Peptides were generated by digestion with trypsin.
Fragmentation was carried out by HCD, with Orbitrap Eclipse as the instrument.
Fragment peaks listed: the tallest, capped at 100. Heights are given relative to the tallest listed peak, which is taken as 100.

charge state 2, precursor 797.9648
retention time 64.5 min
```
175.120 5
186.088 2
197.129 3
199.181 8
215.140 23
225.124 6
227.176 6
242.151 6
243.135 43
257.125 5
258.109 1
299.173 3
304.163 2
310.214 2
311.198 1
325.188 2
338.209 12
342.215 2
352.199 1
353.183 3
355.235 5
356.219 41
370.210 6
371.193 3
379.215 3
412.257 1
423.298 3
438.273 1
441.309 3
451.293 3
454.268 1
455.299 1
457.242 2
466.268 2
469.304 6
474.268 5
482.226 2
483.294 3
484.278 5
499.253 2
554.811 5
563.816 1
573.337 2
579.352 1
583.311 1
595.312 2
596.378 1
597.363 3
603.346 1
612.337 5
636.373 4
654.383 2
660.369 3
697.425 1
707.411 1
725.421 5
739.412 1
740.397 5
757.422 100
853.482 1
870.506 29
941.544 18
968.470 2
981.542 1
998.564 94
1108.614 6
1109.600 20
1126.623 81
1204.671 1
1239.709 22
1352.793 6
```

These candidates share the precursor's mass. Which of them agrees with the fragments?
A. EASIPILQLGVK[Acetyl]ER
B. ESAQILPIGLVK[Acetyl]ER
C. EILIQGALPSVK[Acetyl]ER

(C)

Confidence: near certain
Interpreted peaks: 175.120 = y1 +R, 304.163 = y2 +E, 474.268 = y3 +K[Acetyl], 573.337 = y4 +V, 660.369 = y5 +S, 757.422 = y6 +P, 870.506 = y7 +L, 941.544 = y8 +A, 998.564 = y9 +G, 1126.623 = y10 +Q, 563.816 = y10²⁺, 1239.709 = y11 +I, 1352.793 = y12 +L, 243.135 = b2 +EI, 356.219 = b3 +L, 469.304 = b4 +I, 597.363 = b5 +Q, 654.383 = b6 +G, 725.421 = b7 +A, 457.242 = y3-NH3, 739.412 = y6-H2O, 740.397 = y6-NH3, 853.482 = y7-NH3, 981.542 = y9-NH3, 1108.614 = y10-H2O, 1109.600 = y10-NH3, 554.811 = y10-H2O²⁺, 225.124 = b2-H2O, 338.209 = b3-H2O, 451.293 = b4-H2O, 579.352 = b5-H2O, 636.373 = b6-H2O, 707.411 = b7-H2O, 215.140 = a2, 441.309 = a4, 697.425 = a7, 186.088 = internal QG, 199.181 = internal IL-CO, 227.176 = internal IL, 242.151 = internal IQ, 257.125 = internal QGA, 299.173 = internal IQG, 355.235 = internal LIQ, 370.210 = internal IQGA, 412.257 = internal LIQG, 454.268 = internal PSVK[Acetyl], 583.311 = internal PSVK[Acetyl]E